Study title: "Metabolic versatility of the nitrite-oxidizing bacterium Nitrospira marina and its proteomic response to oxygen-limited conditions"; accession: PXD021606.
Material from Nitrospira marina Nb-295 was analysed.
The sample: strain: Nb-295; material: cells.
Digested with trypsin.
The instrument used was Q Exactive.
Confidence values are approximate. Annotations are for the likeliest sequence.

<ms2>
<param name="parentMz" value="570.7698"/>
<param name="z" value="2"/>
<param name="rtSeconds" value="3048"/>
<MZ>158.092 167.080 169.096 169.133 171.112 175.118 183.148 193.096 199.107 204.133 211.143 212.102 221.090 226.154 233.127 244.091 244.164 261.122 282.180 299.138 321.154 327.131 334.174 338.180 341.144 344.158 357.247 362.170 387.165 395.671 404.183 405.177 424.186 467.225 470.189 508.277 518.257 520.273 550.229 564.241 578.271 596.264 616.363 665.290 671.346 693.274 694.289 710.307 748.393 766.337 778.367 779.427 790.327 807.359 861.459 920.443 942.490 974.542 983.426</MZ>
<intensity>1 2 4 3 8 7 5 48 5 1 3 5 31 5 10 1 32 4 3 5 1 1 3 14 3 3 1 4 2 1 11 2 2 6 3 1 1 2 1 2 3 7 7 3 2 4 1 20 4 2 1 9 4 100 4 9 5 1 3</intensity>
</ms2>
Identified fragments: 158.092 y1-NH3; 175.118 y1; 183.148 int(LP-CO); 193.096 a2; 211.143 int(LP); 212.102 int(PN); 221.090 b2; 244.091 int(NE); 321.154 y2-NH3; 334.174 b3; 338.180 y2; 341.144 int(PNE); 395.671 y6-NH3++; 404.183 y6++; 467.225 y3; 470.189 int(PNEE); 596.264 y4; 693.274 y5-NH3; 710.307 y5; 790.327 y6-NH3; 807.359 y6; 920.443 y7
Suggested sequence: GYLPNEEYR
Assignment confidence: 0.99
Calculated monoisotopic mass: 1139.5247 Da
Explained intensity: 65%
Cleavages seen: 7 of 8
Source protein: Probable inorganic carbon transporter subunit DabA (dabA, A0A0K2GFM1)
Position in protein: 66-74
Precursor neutral mass: 1139.525 Da
Residues whose order the peaks leave open: G1-Y2